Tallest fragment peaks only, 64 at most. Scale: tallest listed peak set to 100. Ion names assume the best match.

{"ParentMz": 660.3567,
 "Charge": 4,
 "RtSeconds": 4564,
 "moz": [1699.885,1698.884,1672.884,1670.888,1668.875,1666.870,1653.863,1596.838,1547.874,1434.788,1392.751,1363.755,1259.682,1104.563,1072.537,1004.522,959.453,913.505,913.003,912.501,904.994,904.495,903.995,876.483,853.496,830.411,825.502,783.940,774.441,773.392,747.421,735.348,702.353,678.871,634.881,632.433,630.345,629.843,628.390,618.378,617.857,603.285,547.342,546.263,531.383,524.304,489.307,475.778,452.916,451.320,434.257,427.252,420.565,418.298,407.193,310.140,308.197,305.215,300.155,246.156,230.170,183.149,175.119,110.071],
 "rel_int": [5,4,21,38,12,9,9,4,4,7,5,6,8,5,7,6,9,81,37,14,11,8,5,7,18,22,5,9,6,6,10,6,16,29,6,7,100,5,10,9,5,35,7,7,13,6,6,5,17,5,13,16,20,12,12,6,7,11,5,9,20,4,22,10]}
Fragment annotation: {"y1": 175.12, "y2": 246.16, "y5": 546.26, "y6": 603.29, "y7": 702.35, "y8": 773.39, "y9": 830.41, "y10": 959.45, "y11": 1072.54, "b5": 853.50, "b5^2": 427.25, "b6^2": 475.78, "b7^2": 524.30, "b9": 1259.68, "b9^2": 630.35, "b9^3": 420.57, "b10^2": 678.87, "b10^3": 452.92, "b12^2": 783.94, "b14^2": 904.99, "y9-NH3^2": 407.19, "a5": 825.50, "internal-LEG": 300.16, "internal-PPI": 308.20, "internal-PPD": 310.14, "immonium H": 110.07, "tag ion": 305.22}
Top hit: (tmtpro)-ARPSHPPPDPPILEGAVGGNEAR
Probability correct: 99%
Alternative assignments: -
Modified residues: a TMTpro tag on the N-terminus
Elemental formula: C109[13C]7H185N33[15N]2O35
Theoretical neutral mass: 2637.3948 Da
Precursor mass error: +1.1 ppm
Matched intensity: 50%
Cleavages seen: 14 of 22
Peptide ends: one end was not made by the enzyme
Order not fixed by the main ion series: A1-H5, P8-D9, P11-I12, G19-E21

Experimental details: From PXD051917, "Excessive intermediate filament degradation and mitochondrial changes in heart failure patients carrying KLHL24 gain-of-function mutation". The specimen is from Homo sapiens. Cleavage enzyme: trypsin. Precursors were fragmented using HCD; instrument: Orbitrap Exploris 480.